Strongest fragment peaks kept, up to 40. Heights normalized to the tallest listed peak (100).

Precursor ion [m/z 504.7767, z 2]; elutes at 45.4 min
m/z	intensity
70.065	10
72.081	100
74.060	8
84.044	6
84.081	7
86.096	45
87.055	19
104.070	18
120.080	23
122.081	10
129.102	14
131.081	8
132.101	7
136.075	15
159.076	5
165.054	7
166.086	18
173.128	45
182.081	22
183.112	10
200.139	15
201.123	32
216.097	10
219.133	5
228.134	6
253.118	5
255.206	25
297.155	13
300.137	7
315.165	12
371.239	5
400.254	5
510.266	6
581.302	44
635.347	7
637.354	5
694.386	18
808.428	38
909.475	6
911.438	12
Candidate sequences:
1. VTNIARTSF 0.99
Mods: none
Precursor mass error: -1.1 ppm
Explained intensity: 70%
Bond coverage: 7 of 8
Source protein: AP-2 complex subunit mu (AP2M1, Q96CW1)
Position in protein: 47-55
Neutral mass: 1007.539 Da
Order not shown by the fragments: R6-T7
Labelled peaks:
* 72.081 = immonium V
* 74.060 = immonium T
* 86.096 = immonium L/I
* 87.055 = immonium N
* 120.080 = immonium F
* 166.086 = y1
* 173.128 = a2
* 183.112 = b2-18
* 200.139 = internal-NI-28
* 201.123 = b2
* 216.097 = internal-TN
* 228.134 = internal-NI
* 253.118 = y2
* 297.155 = b3-18
* 315.165 = b3
* 510.266 = y4
* 581.302 = y5
* 694.386 = y6
* 808.428 = y7
* 909.475 = y8

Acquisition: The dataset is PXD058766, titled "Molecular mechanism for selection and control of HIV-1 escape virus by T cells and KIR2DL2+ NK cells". Species listed for the study: Homo sapiens and Human immunodeficiency virus 1. Conditions of this sample: strain: CD4.221-C*12:02; material: B lymphoblastoid cells; treatment: HIV-1 NL4-3 infection; genotype: virus wild type; time: 3 days post infection; extract: HLA class I peptides (W6/32 immunoprecipitation); fraction: even fraction pool. No enzymatic digestion preceded the measurement of these peptides. Data were collected on Q Exactive HF.